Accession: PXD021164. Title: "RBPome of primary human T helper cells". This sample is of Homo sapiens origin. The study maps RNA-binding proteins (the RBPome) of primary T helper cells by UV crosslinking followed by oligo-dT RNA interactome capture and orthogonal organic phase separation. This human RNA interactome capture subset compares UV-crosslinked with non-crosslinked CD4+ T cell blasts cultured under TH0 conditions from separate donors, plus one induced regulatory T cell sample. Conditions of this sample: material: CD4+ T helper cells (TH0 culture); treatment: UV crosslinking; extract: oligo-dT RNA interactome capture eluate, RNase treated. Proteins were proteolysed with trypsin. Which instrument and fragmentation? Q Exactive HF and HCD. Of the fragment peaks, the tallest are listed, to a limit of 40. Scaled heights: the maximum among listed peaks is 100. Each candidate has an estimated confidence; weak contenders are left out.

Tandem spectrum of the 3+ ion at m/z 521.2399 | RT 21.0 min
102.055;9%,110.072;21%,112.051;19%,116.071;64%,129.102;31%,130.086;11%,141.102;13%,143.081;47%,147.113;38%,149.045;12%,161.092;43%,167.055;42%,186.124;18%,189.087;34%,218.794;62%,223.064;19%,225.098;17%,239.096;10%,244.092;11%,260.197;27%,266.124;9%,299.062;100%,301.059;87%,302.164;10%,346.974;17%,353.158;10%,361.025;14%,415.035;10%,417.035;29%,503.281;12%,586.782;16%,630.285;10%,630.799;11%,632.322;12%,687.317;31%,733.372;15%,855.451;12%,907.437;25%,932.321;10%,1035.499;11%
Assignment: STNSHQSSTENELK
Match probability: 0.99
Other candidates: n/a
Modifications: none | Chemical formula: C61H100N20O28 | Share of listed intensity explained: 35% | Bonds covered: 9 of 13 | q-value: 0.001 | Protein's organism: Homo sapiens | Neutral mass: 1560.698 Da | Residues the ladder does not order: S1-T2, N3-S4, N11-E12
Labelled peaks: 161.092 a2; 147.113 y1; 189.087 b2; 687.317 y12++; 129.102 y1-H2O; 260.197 y2; 907.437 y8; 110.072 immonium H; 586.782 y10++; 733.372 y6; 632.322 y5; 503.281 y4; 1035.499 y9; 130.086 y1-NH3; 353.158 int. SHQ; 102.055 immonium E